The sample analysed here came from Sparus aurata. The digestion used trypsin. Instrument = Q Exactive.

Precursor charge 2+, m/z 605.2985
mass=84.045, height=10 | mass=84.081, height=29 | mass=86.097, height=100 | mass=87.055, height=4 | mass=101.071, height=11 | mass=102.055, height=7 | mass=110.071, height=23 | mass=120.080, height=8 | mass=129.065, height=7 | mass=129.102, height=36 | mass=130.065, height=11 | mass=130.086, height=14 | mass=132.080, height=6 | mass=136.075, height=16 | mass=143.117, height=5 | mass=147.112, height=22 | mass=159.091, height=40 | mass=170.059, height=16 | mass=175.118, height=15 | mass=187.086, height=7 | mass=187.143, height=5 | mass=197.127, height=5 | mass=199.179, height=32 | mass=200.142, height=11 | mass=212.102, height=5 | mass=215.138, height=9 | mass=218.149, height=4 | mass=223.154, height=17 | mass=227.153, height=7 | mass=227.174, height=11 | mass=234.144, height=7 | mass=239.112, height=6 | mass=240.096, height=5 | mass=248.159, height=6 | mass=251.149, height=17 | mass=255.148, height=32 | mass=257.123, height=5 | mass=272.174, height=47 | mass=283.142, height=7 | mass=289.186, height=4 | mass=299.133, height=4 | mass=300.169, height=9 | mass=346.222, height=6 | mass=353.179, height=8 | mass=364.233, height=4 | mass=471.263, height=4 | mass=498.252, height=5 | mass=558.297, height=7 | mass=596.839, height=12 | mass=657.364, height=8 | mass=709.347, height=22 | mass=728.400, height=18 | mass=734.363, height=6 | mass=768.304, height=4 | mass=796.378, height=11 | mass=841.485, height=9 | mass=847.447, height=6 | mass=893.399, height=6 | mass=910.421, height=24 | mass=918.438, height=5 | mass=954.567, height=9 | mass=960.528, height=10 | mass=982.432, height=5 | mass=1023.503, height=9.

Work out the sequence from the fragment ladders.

The precursor sits at m/z 605.2985 with charge 2+, so the neutral mass is 1208.582 Da.

For the y series, read from the C-terminus and start from water plus a proton (19.018):
y1 147.112: +128.094 = K
y2 248.159: +101.047 = T
y4 498.252: +250.093 = a gap that may be S + Y (this step gives no order)
y6 709.347: +211.095 = a gap that may be N + P (this step gives no order)
y7 796.378: +87.031 = S
y8 910.421: +114.043 = N
y9 1023.503: +113.082 = L/I
Step from the final y ion to the whole peptide (MH+): 186.09 = W

These singly charged ions give only part of the sequence: WLNS[211.095 Da][250.093 Da]TK. L is written for L/I.

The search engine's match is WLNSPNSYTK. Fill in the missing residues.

211.095 Da is PN, whose residues add up to 211.096.
250.093 Da is SY, whose residues add up to 250.095.
The whole peptide comes to 1208.583 Da, against 1208.582 measured.

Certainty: 99%
Peaks accounted for: Imm-K-NH3 = 84.08 | Imm-L/I = 86.10 | Imm-N = 87.06 | y1-H2O = 129.10 | y1-NH3 = 130.09 | Imm-Y = 136.08 | y1 = 147.11 | Imm-W = 159.09 | y2 = 248.16 | a2 = 272.17 | int(NSP) = 299.13 | b2 = 300.17 | y4 = 498.25 | y6 = 709.35 | y7 = 796.38 | y8-NH3 = 893.40 | y8 = 910.42 | y9 = 1023.50
Likely also present: HLILAAATGESK (2+), giving y2 = 234.14 | b2 = 251.15 | b3 = 364.23 | y8 = 734.36 | y9 = 847.45 | y10 = 960.53